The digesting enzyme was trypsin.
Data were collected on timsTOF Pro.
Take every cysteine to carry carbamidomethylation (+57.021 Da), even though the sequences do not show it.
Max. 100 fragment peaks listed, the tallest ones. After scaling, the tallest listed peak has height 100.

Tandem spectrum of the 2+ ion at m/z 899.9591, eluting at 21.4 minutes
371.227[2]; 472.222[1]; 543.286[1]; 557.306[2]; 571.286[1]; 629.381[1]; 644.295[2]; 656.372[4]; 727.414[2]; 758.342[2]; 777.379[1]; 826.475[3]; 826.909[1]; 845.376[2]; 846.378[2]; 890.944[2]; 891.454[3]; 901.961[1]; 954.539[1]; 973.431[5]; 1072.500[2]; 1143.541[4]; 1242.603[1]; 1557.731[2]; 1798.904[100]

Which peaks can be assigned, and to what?
1798.904,precursor
973.431,y9
1143.541,y11
656.372,b5
891.454,precursor-NH3(2+)
826.475,b7
1072.500,y10
557.306,b4
890.944,precursor-H2O(2+)
1557.731,y14
371.227,b3
727.414,b6
846.378,y8+i
758.342,y7
845.376,y8
644.295,y6
954.539,b8
1242.603,y12
826.909,b15(2+)

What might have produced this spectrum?
LKEWVAVQSNSGDHTK
Match probability: 0.99
Could also be: nothing close

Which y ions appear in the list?
y6, y7, y8, y9, y10, y11, y12 and y14.

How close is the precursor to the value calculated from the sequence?
The m/z calculates to 899.9578, so the error is +1.5 ppm.

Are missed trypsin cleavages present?
Missed after K2; count 1.